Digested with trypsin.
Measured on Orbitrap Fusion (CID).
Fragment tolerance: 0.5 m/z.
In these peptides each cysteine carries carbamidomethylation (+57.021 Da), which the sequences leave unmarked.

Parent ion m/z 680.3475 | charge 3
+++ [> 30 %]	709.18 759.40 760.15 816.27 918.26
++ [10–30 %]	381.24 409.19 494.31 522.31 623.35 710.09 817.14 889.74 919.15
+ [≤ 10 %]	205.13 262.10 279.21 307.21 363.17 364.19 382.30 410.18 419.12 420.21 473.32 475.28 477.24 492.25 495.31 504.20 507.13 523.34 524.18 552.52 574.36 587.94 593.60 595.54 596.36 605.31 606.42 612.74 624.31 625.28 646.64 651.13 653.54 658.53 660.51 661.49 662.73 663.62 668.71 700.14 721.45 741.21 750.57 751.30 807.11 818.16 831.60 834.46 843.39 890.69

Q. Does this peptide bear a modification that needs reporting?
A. No, there is none to report.

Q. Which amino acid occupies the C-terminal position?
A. Arginine (R)

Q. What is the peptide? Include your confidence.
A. GFGFITPESGPDLFVHYR - secure

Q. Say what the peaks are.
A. {"b2": 205.13, "b3": 262.10, "a4": 381.24, "b4": 409.19, "b4+i": 410.18, "a5": 494.31, "b5": 522.31, "b5+i": 523.34, "y9(2+)": 552.52, "y4": 574.36, "b6-H2O": 605.31, "b6": 623.35, "b6+i": 624.31, "y12(2+)": 709.18, "y13(2+)": 759.40, "y14(2+)": 816.27, "y15(2+)": 889.74, "y16(2+)": 918.26}

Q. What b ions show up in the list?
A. b2, b3, b4, b5 and b6.